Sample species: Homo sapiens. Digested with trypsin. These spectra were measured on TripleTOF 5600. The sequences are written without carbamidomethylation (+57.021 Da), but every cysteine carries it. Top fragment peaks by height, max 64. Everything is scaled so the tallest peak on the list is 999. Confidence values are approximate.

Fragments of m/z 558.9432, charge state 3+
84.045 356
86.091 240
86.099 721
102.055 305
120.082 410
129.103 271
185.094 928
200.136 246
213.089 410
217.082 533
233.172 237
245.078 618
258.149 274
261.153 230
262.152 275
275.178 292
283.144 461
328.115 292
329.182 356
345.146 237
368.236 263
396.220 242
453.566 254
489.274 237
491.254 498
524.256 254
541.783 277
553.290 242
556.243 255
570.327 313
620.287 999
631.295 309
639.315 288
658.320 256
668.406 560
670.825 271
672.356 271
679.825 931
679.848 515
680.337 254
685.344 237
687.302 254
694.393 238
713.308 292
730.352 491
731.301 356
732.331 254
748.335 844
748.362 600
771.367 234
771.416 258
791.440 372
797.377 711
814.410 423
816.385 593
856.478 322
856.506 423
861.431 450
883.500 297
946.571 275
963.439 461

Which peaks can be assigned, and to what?
620.287 y5 | 748.335 y6 | 86.099 immonium L/I | 797.377 b7-NH3 | 491.254 y4 | 861.431 y7 | 814.410 b7 | 84.045 immonium E-H2O | 329.182 b3 | 570.327 b5 | 102.055 immonium E | 258.149 y2-NH3 | 129.103 y1-H2O | 553.290 b5-NH3 | 685.344 b6

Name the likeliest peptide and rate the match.
LTNLQDELQESEQK
Est. probability: 99%

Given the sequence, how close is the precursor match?
Theoretical m/z 558.9442; mass error -1.8 ppm.

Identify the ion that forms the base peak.
m/z 620.287: y5, the last 5 residues (ESEQK), charge 1+.

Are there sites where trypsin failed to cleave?
The peptide contains none.

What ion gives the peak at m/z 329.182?
The signal at m/z 329.182 is annotated b3: the first 3 residues (LTN), charge 1+.